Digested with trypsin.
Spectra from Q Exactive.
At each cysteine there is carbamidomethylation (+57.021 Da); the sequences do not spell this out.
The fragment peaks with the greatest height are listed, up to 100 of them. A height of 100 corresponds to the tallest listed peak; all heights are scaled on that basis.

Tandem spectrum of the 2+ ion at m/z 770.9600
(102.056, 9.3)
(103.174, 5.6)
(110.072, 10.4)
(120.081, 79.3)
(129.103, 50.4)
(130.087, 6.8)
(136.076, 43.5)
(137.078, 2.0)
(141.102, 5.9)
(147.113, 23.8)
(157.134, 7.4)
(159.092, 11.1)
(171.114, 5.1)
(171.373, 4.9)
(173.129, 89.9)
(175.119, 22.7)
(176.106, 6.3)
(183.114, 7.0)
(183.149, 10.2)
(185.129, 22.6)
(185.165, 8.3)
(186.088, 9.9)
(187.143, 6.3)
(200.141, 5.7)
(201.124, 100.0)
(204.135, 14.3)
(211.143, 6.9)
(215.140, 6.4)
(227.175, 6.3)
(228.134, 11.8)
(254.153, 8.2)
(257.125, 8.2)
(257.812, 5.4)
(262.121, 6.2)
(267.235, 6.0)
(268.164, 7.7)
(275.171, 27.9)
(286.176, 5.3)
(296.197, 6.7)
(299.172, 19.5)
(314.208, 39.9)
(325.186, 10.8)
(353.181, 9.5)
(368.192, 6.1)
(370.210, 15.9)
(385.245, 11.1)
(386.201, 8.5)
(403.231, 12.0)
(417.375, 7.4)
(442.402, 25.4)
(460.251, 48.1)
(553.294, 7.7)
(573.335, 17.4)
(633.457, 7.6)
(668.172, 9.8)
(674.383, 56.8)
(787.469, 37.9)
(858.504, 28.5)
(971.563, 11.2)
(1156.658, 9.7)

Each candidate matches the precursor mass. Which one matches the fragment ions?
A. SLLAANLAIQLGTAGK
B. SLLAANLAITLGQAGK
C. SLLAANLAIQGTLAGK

B (SLLAANLAITLGQAGK). Matched b and y ions: 10 for A, 13 for B and 10 for C.

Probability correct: 99%
Marked peaks: 147.11 y1; 204.14 y2; 275.17 y3; 403.23 y4; 460.25 y5; 573.34 y6; 674.38 y7; 787.47 y8; 858.50 y9; 1156.66 y12; 201.12 b2; 314.21 b3; 385.25 b4; 129.10 y1-H2O; 130.09 y1-NH3; 386.20 y4-NH3; 183.11 b2-H2O; 296.20 b3-H2O; 553.29 b6-NH3; 173.13 a2; 157.13 int LA-CO; 171.11 int LG; 185.13 int LA; 186.09 int AN; 187.14 int IT-CO; 200.14 int NL-CO; 215.14 int IT; 227.18 int LL; 228.13 int NL; 257.13 int AAN; 268.16 int AIT-H2O; 286.18 int AIT; 299.17 int ANL; 370.21 int LAAN